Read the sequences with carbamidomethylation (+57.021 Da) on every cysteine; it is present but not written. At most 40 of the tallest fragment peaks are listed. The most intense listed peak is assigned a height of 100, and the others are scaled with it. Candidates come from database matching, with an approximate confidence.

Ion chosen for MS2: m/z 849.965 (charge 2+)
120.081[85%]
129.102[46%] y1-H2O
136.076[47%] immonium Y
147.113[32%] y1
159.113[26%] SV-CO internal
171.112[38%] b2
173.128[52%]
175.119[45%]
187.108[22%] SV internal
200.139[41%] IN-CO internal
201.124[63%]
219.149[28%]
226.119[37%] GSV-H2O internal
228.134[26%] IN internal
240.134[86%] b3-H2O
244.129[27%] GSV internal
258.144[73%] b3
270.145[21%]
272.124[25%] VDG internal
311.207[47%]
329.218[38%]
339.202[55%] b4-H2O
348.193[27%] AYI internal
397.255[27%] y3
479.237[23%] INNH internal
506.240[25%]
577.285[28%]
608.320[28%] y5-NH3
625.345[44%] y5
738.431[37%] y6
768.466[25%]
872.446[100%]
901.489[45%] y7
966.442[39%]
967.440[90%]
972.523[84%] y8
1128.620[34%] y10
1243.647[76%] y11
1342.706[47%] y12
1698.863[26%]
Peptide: LGSVVDGVAYINNHLK
Est. probability: 99%
Calculated mass: 1697.9101 Da
Share of listed intensity explained: 60%
Bond coverage: 11 of 15
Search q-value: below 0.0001
Protein match: Transmembrane 9 superfamily member (A0A5K4F0B1)
Protein's organism: Schistosoma mansoni
Residues whose order the peaks leave open: L1-G2, G7-V8, H14-L15

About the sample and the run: The biological source of the sample is Schistosoma mansoni. Conditions of this sample: material: male head; time: adult, 45 days after mouse infection; sex: male. Proteins were subjected to digestion with trypsin.